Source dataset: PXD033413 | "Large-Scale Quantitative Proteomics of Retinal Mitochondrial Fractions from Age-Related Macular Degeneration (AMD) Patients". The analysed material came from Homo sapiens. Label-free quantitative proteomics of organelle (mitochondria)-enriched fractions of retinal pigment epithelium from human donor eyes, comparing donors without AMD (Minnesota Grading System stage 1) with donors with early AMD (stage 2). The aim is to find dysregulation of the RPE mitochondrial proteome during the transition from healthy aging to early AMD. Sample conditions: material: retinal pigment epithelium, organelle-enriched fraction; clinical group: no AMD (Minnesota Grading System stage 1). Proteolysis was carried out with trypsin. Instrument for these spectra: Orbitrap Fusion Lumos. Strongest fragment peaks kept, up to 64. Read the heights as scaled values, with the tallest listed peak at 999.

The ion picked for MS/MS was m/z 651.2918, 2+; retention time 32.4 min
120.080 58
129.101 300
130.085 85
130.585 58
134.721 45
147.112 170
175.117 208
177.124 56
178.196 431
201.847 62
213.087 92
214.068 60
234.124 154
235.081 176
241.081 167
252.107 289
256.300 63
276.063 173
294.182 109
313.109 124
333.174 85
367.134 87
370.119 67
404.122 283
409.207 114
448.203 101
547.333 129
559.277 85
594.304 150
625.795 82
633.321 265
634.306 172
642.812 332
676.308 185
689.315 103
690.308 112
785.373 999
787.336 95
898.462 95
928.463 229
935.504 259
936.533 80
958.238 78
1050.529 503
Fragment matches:
* 175.117 = y1 +R
* 559.277 = y5
* 785.373 = y7 +PE
* 898.462 = y8 +L
* 276.063 = b2 +DC(cam)
* 404.122 = b3 +Q
Top candidate: DC(cam)QLPESPAER, 99%
Mods: carbamidomethylation on C2; Monoisotopic mass: 1300.5718 Da; Precursor mass error: -2.1 ppm; Intensity explained: 24%; Cleavages seen: 5 of 10; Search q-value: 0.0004; Protein match: Latent-transforming growth factor beta-binding protein 3 (LTBP3, Q9NS15); Location: 1120-1130; Taxon: Homo sapiens; Measured neutral mass: 1300.569 Da; Residues whose order the peaks leave open: D1-C2, P5-E6, S7-E10